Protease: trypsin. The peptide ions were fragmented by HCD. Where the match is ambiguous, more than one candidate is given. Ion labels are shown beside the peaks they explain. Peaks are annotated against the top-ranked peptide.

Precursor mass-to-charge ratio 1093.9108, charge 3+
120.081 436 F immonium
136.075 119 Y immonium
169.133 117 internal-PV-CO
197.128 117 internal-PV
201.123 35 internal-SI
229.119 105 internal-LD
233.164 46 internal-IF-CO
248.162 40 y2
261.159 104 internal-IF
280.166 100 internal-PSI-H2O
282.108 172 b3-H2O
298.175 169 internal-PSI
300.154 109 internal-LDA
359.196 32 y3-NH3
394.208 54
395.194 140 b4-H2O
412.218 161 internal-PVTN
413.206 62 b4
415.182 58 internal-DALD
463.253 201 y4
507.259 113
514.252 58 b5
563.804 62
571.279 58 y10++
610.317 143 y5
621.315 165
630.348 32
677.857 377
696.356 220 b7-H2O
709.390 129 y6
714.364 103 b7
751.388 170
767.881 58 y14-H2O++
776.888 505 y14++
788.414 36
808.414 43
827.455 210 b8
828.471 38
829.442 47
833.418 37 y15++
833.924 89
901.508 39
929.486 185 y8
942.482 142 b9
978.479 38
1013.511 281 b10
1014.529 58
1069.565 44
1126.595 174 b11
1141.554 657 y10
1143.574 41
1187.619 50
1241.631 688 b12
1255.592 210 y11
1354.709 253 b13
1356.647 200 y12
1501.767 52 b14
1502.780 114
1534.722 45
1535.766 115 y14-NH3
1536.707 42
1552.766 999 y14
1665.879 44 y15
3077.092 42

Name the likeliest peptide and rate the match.
1) DPSITSILDALDIFLLPVTNPDGYVFSQTK (prob. 95%)